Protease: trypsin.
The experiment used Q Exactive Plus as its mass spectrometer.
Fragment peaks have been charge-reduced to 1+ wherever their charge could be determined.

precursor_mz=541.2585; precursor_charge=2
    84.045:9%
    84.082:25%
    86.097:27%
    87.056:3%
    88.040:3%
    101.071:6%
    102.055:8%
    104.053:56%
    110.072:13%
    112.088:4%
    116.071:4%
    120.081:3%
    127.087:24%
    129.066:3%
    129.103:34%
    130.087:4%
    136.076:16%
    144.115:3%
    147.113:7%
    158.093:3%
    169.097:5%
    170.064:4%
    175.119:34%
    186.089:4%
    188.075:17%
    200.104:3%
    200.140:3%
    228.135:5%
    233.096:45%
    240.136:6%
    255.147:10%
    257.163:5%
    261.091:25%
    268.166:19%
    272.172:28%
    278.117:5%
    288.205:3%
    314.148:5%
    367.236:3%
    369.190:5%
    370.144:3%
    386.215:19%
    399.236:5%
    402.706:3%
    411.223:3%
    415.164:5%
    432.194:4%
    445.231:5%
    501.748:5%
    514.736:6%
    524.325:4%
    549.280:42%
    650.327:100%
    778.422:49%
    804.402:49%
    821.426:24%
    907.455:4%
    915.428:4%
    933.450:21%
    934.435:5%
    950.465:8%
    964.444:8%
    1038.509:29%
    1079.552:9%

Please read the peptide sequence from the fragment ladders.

The neutral mass calculated from the precursor m/z 541.2585 and charge 2+ is 1080.502 Da.

y series, C-terminal residue first, counted from water plus a proton (19.018):
y1 175.119: +156.101 = R
y2 272.172: +97.053 = P
y3 386.215: +114.043 = N
y4 549.280: +163.065 = Y
y5 650.327: +101.047 = T
y6 821.426: +171.099 = K(+43.01)
y7 950.465: +129.039 = E
End of the y ladder to MH+: 131.04 = M

The b series goes from the N-terminus, and its starting value is a proton (1.007):
b2 261.091: +260.084 = maybe E + M; order not shown
b3 432.194: +171.103 = K(+43.01)

The matched sequence, MEK[Carbamyl]TYNPR, has a theoretical mass of 1080.502 Da.

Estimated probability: 90%
Explained peaks: 84.045 [imm. E-18]; 87.056 [imm. N]; 102.055 [imm. E]; 104.053 [imm. M]; 112.088 [imm. R-17]; 136.076 [imm. Y]; 158.093 [y1-17]; 175.119 [y1]; 233.096 [a2]; 255.147 [y2-17]; 261.091 [b2]; 272.172 [y2]; 278.117 [YN internal]; 369.190 [y3-17]; 386.215 [y3]; 402.706 [y6-17^2]; 415.164 [b3-17]; 432.194 [b3]; 549.280 [y4]; 650.327 [y5]; 804.402 [y6-17]; 821.426 [y6]; 933.450 [y7-17]; 950.465 [y7]